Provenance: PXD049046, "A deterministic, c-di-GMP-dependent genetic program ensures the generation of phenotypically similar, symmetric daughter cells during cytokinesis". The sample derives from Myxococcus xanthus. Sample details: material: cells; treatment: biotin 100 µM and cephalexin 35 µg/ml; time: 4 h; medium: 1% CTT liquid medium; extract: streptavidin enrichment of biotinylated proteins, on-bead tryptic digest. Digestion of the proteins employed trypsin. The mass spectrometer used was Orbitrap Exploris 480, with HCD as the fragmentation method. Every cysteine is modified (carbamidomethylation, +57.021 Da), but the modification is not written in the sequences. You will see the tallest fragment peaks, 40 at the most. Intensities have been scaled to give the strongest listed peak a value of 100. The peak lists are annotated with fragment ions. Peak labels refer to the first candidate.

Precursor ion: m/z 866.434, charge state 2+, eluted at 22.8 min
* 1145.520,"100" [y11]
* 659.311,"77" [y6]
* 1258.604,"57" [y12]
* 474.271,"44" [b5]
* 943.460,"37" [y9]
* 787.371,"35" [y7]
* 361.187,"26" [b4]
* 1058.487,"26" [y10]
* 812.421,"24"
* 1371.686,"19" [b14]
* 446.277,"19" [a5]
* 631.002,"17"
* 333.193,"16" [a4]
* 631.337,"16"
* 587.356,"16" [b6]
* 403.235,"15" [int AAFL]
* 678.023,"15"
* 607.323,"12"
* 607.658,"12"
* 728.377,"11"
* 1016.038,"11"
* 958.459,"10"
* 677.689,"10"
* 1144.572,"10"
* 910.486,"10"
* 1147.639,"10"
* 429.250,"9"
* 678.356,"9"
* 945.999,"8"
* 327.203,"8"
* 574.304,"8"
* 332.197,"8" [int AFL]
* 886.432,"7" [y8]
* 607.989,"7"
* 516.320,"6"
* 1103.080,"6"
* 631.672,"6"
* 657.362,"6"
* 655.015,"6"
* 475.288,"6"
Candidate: AAAFLISDGVQPSNEGR - near certain
Elemental formula: C74H118N22O26 | Calculated monoisotopic mass: 1730.8588 Da | Bond coverage: 9 of 16 | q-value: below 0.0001 | Protein: Alanine--tRNA ligase (alaS, Q1D084) | Species: Myxococcus xanthus | Precursor neutral mass: 1730.853 Da | Residues the ladder does not order: A1-F4, P12-N14, E15-R17